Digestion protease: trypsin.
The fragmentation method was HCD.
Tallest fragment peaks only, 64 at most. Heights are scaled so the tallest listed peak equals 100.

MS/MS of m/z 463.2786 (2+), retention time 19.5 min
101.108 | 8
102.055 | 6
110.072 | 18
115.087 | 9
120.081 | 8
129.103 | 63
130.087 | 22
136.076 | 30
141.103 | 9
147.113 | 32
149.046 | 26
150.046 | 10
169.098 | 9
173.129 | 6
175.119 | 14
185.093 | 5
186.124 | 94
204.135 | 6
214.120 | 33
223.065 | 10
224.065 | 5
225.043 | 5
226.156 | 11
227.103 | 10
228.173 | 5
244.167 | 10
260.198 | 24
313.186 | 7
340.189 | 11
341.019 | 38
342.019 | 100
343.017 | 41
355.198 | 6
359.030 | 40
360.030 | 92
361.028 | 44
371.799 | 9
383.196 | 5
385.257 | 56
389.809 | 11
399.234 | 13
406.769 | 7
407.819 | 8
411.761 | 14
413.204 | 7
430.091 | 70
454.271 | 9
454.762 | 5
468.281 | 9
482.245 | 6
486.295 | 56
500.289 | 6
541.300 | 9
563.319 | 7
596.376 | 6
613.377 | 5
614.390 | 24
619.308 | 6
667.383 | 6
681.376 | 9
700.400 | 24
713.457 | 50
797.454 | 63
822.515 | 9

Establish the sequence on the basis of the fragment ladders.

With a charge of 2+, the precursor at m/z 463.2786 amounts to 924.543 Da as a neutral molecule.

From the C-terminus, the y series, with water plus one proton (19.018) as its origin:
y1 175.119: +156.101 = R
y3 385.257: +210.138 = a gap that fits L/I + P (order open)
y4 500.289: +115.032 = D
y5 613.377: +113.088 = L/I
y6 700.400: +87.023 = S
y7 797.454: +97.054 = P
Taking the last y ion from MH+ leaves 128.10 = K

The b series is read from the N-terminus and starts from a proton (1.007):
b2 226.156: +225.149 = a gap that fits K + P (order open)
b3 313.186: +87.030 = S
b5 541.300: +228.114 = a gap that fits D + L/I, or E + V (order open)
The last b ion falls 366.24 short of MH+ minus water, which corresponds to an unresolved gap

Result: KPSLD[210.138 Da]R, incomplete where a mass is shown. L is written for L/I.

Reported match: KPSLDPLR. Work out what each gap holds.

PL weighs 210.137, for the gap of 210.138.
Calculated mass 924.539 Da; observed 924.543 Da.

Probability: 99%
Peaks accounted for: 101.108 (a1), 175.119 (y1), 226.156 (b2), 313.186 (b3), 385.257 (y3), 399.234 (y7(2+)), 454.271 (p-H2O(2+)), 454.762 (p-NH3(2+)), 500.289 (y4), 541.300 (b5), 613.377 (y5), 700.400 (y6), 797.454 (y7)